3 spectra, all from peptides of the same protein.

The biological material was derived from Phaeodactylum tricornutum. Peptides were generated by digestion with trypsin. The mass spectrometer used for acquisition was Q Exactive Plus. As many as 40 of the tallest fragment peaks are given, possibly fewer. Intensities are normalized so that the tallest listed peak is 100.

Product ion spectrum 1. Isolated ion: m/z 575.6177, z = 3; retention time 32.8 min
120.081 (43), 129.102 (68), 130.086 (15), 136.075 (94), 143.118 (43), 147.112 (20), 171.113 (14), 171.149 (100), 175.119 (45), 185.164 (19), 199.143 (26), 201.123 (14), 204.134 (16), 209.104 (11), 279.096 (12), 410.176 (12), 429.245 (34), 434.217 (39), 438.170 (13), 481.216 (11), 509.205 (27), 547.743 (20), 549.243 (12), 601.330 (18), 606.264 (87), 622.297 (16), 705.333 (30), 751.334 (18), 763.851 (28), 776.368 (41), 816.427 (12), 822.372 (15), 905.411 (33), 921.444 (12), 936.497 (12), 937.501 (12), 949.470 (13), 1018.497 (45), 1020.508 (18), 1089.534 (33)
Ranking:
#1 VVGQDHALEAVGDC(+57.02)VR (near certain)
Interpreted peaks:
120.081 43 ?
129.102 68 ?
130.086 15 ?
136.075 94 ?
143.118 43 internal-AV-28
147.112 20 ?
171.113 14 internal-AV
171.149 100 a2
175.119 45 y1
185.164 19 ?
199.143 26 b2
201.123 14 ?
204.134 16 ?
209.104 11 internal-HA
279.096 12 ?
410.176 12 ?
429.245 34 ?
434.217 39 y3
438.170 13 internal-GQDH
481.216 11 ?
509.205 27 ?
547.743 20 ?
549.243 12 y4
601.330 18 ?
606.264 87 y5
622.297 16 ?
705.333 30 y6
751.334 18 ?
763.851 28 y14(2+)
776.368 41 y7
816.427 12 ?
822.372 15 ?
905.411 33 y8
921.444 12 ?
936.497 12 ?
937.501 12 ?
949.470 13 b9
1018.497 45 y9
1020.508 18 b10
1089.534 33 y10

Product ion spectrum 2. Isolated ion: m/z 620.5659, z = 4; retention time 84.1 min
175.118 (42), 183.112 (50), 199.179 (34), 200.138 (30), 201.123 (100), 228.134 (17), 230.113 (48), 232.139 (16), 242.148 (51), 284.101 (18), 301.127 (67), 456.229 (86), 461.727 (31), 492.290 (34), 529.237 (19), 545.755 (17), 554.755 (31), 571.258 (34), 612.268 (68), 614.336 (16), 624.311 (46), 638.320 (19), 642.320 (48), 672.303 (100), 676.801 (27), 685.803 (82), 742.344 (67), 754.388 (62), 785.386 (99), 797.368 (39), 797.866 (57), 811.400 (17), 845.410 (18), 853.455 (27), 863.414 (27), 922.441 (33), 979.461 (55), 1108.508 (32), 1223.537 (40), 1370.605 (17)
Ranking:
#1 EVWNLLLQLFDEGHLTDSHGR (near certain)
Interpreted peaks:
175.118 42 y1
183.112 50 ?
199.179 34 ?
200.138 30 internal-NL-28
201.123 100 a2
228.134 17 internal-NL
230.113 48 ?
232.139 16 y2
242.148 51 internal-LQ
284.101 18 ?
301.127 67 internal-WN
456.229 86 y4
461.727 31 y8(2+)
492.290 34 ?
529.237 19 b4
545.755 17 y10-18(2+)
554.755 31 y10(2+)
571.258 34 y5
612.268 68 y11(2+)
614.336 16 ?
624.311 46 b5-18
638.320 19 ?
642.320 48 b5
672.303 100 y6
676.801 27 y12-18(2+)
685.803 82 y12(2+)
742.344 67 y13(2+)
754.388 62 ?
785.386 99 y7
797.368 39 y14-18(2+)
797.866 57 y14-17(2+)
811.400 17 ?
845.410 18 ?
853.455 27 ?
863.414 27 ?
922.441 33 y8
979.461 55 y9
1108.508 32 y10
1223.537 40 y11
1370.605 17 y12

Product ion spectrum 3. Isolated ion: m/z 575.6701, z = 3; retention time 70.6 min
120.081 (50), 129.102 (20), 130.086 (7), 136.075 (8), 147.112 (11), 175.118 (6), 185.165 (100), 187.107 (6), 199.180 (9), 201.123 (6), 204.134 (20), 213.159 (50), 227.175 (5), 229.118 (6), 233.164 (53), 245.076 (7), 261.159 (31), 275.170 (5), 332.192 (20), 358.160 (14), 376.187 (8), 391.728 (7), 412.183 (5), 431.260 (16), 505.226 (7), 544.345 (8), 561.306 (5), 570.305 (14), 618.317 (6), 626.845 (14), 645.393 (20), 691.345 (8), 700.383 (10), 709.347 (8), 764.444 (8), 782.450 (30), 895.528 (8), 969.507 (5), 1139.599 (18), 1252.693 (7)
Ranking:
#1 VILFIDEIHTIVGAGK (near certain)
Interpreted peaks:
120.081 50 imm F
129.102 20 y1-18
130.086 7 y1-17
136.075 8 ?
147.112 11 y1
175.118 6 ?
185.165 100 a2
187.107 6 y2-17
199.180 9 internal-IL-28
201.123 6 internal-ID-28
204.134 20 y2
213.159 50 b2
227.175 5 internal-IL
229.118 6 internal-ID
233.164 53 internal-LF-28
245.076 7 internal-DE
261.159 31 internal-LF
275.170 5 y3
332.192 20 y4
358.160 14 internal-IDE
376.187 8 internal-FID
391.728 7 y8(2+)
412.183 5 ?
431.260 16 y5
505.226 7 internal-FIDE
544.345 8 y6
561.306 5 y11-18(2+)
570.305 14 y11(2+)
618.317 6 ?
626.845 14 y12(2+)
645.393 20 y7
691.345 8 ?
700.383 10 y13(2+)
709.347 8 ?
764.444 8 y8-18
782.450 30 y8
895.528 8 y9
969.507 5 ?
1139.599 18 y11
1252.693 7 y12

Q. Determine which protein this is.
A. Uncharacterized protein (PHATRDRAFT_26173, B7FUC8).

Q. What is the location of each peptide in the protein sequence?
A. VILFIDEIHTIVGAGK (125-140), VVGQDHALEAVGDCVR (425-440), EVWNLLLQLFDEGHLTDSHGR (540-560).

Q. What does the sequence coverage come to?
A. Sequence coverage: 53/768 residues, 7%.